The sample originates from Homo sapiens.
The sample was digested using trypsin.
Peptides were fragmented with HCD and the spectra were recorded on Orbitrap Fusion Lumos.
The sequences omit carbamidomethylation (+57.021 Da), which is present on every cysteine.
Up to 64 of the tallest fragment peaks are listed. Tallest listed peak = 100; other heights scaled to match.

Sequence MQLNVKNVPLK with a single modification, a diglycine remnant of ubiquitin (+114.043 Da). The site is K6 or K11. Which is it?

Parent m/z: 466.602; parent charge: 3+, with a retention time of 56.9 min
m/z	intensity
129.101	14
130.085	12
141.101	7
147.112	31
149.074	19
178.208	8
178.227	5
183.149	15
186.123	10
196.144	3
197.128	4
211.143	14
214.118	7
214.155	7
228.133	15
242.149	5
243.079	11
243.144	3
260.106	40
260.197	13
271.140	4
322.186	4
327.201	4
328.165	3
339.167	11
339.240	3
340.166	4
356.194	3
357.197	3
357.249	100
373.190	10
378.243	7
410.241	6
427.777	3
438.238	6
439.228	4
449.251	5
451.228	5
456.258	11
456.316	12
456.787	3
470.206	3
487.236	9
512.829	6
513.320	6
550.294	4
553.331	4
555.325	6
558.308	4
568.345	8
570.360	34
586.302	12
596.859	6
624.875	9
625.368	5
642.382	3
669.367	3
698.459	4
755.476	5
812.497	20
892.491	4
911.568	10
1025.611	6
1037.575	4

The modification is located at K6, i.e. MQLNVK(gg)NVPLK. For y1 at 147.112, y2 at 260.197 and y3 at 357.249, K6 gives a match and placement on K11 gives none.

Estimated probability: 0.99
Assignments:
y1 +K 147.112
y2 +L 260.197
y3 +P 357.249
y4 +V 456.316
y5 +N 570.360
y6 +K(gg) 812.497
y7 +V 911.568
y8 +N 1025.611
b2 +MQ 260.106
b3 +L 373.190
b4 +N 487.236
b5 +V 586.302
y1-H2O 129.101
y1-NH3 130.085
y3-H2O 339.240
y5-NH3 553.331
y10-NH3²⁺ 625.368
b2-NH3 243.079
b4-NH3 470.206
a5 558.308
int PL-CO 183.149
int NV-CO 186.123
int VP 197.128
int PL 211.143
int NV 214.118
int QL-CO 214.155
int LN 228.133
int QL 242.149
int LNV 327.201
int QLN 356.194
int NVK(gg) 456.258
int VK(gg)NV 555.325